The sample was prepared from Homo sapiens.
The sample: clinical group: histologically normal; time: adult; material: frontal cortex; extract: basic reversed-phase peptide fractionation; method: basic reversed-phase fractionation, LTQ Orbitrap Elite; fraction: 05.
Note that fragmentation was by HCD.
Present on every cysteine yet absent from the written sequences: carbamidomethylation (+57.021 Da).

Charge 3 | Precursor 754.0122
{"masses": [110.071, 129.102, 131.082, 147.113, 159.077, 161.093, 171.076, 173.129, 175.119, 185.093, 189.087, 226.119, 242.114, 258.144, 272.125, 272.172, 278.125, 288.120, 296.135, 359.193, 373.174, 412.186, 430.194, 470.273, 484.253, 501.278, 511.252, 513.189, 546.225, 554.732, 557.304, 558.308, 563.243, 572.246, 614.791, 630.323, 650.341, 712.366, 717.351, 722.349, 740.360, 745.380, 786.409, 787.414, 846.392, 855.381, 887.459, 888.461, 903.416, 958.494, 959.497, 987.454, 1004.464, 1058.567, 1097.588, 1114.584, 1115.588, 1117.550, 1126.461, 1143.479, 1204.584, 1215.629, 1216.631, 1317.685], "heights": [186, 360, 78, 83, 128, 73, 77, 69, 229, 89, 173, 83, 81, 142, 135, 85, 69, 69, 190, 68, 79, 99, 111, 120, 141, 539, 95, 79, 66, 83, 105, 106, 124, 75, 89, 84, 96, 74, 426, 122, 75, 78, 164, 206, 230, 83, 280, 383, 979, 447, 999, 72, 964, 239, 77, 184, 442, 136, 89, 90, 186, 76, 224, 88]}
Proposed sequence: SAHGCKVDNSSLTGESEPQTR (99%)
Cleavages seen: 14 of 20 | Protein: Sodium/potassium-transporting ATPase subunit alpha-3 (ATP1A3, P13637) | Position in protein: 197-217 | Organism: Homo sapiens | Neutral mass: 2259.015 Da
Annotated peaks:
* 110.071 = H immonium
* 131.082 = a2
* 159.077 = b2
* 175.119 = y1
* 226.119 = PQ internal
* 278.125 = b3-H2O
* 288.120 = TGE internal
* 296.135 = b3
* 359.193 = SLTG internal
* 484.253 = y4-NH3
* 501.278 = y4
* 513.189 = b5
* 563.243 = b11-H2O++
* 572.246 = b11++
* 630.323 = y5
* 717.351 = y6
* 722.349 = b7-H2O
* 740.360 = b7
* 846.392 = y7
* 855.381 = b8
* 903.416 = y8
* 1004.464 = y9
* 1117.550 = y10
* 1126.461 = b11-NH3
* 1143.479 = b11
* 1204.584 = y11